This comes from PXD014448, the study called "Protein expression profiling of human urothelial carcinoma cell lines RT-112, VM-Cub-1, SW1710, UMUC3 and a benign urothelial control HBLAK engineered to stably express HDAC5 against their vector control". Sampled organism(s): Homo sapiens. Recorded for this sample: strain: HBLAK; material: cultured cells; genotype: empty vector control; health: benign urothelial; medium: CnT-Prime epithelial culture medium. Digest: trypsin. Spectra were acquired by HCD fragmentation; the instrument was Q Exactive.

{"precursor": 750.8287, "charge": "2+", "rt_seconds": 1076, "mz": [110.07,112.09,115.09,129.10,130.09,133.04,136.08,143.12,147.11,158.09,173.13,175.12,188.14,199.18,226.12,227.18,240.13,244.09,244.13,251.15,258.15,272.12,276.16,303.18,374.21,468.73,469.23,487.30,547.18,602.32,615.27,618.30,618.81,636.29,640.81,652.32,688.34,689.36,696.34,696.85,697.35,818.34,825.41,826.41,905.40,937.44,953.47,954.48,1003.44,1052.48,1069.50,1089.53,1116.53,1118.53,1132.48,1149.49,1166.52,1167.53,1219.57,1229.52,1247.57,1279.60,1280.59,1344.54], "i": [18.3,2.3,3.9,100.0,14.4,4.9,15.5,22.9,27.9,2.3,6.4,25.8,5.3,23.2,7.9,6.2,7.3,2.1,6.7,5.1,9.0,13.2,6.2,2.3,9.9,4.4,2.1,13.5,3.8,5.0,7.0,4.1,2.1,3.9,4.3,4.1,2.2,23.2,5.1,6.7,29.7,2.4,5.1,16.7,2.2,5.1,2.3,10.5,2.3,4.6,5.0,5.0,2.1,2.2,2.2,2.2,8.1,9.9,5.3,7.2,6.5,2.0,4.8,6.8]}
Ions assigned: {"175.12": "y1", "303.18": "y2", "374.21": "y3", "487.30": "y4", "602.32": "y5", "689.36": "y6", "826.41": "y7", "954.48": "y8", "1069.50": "y9", "1229.52": "y10", "615.27": "y10(2+)", "1344.54": "y11", "272.12": "b2", "547.18": "b4", "158.09": "y1-17", "937.44": "y8-17", "468.73": "y8-18(2+)", "469.23": "y8-17(2+)", "1052.48": "y9-17", "129.10": "a1", "244.13": "a2", "244.09": "DQ internal", "110.07": "immonium H", "112.09": "immonium R-17", "133.04": "immonium C(cam)"}
Rank 1: [Carbamidomethyl]-VDC[Carbamidomethyl]DQHSDIAQR [highly likely]
Modified residues: carbamidomethylation on the N-terminus and carbamidomethylation on C3 | Theoretical neutral mass: 1499.6423 Da | Precursor mass error: +0.4 ppm | Matched intensity: 51% | Species: Homo sapiens